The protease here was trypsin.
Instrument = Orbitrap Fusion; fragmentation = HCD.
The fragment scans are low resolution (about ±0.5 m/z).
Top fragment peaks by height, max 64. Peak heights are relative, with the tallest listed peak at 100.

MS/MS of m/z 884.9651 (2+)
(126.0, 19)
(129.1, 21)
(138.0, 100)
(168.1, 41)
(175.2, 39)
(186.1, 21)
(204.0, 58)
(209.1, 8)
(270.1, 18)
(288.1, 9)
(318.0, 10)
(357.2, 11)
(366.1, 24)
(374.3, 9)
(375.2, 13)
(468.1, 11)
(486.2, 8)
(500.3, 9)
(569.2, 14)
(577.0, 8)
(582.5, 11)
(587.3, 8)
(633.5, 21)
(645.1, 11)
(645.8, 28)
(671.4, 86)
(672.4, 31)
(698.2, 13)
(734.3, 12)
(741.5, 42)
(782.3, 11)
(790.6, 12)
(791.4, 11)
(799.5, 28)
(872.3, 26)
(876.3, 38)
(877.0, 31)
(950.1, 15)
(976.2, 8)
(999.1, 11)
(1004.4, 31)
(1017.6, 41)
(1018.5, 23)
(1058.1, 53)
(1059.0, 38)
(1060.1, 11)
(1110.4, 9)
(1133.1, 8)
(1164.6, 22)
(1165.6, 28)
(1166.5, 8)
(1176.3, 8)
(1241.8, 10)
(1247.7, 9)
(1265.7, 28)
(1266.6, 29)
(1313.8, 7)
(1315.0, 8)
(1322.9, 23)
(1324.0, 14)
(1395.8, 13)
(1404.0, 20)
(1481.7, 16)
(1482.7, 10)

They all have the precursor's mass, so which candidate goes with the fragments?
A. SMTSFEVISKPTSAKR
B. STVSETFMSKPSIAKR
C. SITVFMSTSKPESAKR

Answer: B
Tally of matched b and y ions: 7 for A, 17 for B and 5 for C.

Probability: 0.99
Peak identities:
ion	m/z
y1	175.2
y3	374.3
y6	671.4
y7	799.5
y9	1017.6
y10	1164.6
y11	1265.7
y11²⁺	633.5
y13	1481.7
y13²⁺	741.5
b3	288.1
b4	375.2
b13	1395.8
y9-H2O²⁺	500.3
y11-H2O	1247.7
b3-H2O	270.1
b5-H2O	486.2
b6-H2O	587.3
b7-H2O	734.3
b4-H2O or y3-NH3	357.2
prec-H2O²⁺	876.3
y6 iso1	672.4
y9 iso1	1018.5
y13 iso1	1482.7